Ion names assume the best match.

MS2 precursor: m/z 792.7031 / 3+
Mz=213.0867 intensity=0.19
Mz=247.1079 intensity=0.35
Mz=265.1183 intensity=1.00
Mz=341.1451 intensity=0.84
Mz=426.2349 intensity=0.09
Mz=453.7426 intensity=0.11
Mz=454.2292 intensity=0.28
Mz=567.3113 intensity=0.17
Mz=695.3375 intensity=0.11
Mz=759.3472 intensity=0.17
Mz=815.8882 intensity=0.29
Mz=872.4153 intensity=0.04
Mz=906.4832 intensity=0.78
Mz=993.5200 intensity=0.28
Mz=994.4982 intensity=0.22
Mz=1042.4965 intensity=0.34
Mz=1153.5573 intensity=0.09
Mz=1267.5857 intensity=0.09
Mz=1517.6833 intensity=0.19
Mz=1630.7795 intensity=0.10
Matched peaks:
y7 906.48
y7^2 453.74
y8 993.52
y9 1153.56
y10 1267.59
y12 1517.68
y12^2 759.35
y13 1630.78
y13^2 815.89
y17^2 1042.50
y17^3 695.34
a2 265.12
PD internal 213.09
PDQ internal 341.15
PDQI internal 454.23
PDQIL internal 567.31
Proposed sequence: EYPDQILSYNC[Carbamidomethyl]SPSFNWKK, low / EYPDQLLSYNC[Carbamidomethyl]SPSFNWKK, low
Leucine and isoleucine cannot be told apart here.
Precursor neutral mass: 2375.087 Da

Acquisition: The analysed material came from Pseudomonas putida KT2440. The sample: strain: PaW85 (KT2440 isogenic); material: whole cells; genotype: truA deletion; medium: M9 glucose + casamino acids; time: mid-log phase. The protease here was trypsin. Analysis was carried out on LTQ Orbitrap XL.